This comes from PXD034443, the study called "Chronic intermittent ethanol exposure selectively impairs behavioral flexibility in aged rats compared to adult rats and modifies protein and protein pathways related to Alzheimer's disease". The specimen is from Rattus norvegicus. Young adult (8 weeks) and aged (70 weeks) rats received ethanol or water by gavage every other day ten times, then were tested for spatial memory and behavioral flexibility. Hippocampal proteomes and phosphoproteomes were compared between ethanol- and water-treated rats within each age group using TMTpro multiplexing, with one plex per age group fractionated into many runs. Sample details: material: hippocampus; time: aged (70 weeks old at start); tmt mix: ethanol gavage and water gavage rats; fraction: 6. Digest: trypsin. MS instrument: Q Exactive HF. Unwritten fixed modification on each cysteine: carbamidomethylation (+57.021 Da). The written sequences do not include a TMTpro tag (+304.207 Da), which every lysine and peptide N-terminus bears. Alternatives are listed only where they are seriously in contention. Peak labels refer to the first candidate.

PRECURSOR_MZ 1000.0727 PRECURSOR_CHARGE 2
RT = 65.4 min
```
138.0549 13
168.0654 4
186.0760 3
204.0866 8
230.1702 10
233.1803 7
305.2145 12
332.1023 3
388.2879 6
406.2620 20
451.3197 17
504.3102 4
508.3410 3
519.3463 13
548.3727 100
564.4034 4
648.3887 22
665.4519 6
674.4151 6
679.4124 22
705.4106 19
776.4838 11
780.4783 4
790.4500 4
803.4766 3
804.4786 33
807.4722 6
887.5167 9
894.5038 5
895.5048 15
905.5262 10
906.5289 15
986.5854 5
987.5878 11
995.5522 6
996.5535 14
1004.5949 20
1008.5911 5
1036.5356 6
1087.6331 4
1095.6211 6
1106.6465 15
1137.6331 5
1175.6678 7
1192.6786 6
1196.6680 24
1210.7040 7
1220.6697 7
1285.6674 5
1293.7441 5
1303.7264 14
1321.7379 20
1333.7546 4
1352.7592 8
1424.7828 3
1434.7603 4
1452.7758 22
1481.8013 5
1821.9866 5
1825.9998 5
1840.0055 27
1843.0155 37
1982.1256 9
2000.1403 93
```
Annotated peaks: 451.3197 [y(1)] | 548.3727 [y(2)] | 679.4124 [y(3)] | 807.4722 [y(4)] | 894.5038 [y(5)] | 995.5522 [y(6)] | 406.2620 [b(1)] | 519.3463 [b(2)] | 648.3887 [b(3)] | 705.4106 [b(4)] | 804.4786 [b(5)] | 905.5262 [b(6)] | 1004.5949 [b(7)] | 1192.6786 [b(9)] | 790.4500 [y(4)-NH3] | 1333.7546 [y(10)-H2O] | 887.5167 [b(6)-H2O] | 986.5854 [b(7)-H2O] | 1087.6331 [b(8)-H2O] | 776.4838 [a(5)] | 305.2145 [cleaved tag]
Shortlist:
* TIEGVTVTSQMPK: very high
Bonds covered: 12 of 12
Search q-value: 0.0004
Protein match: AP-3 complex subunit mu-2 (Ap3m2, P53678)
Residues whose order the peaks leave open: none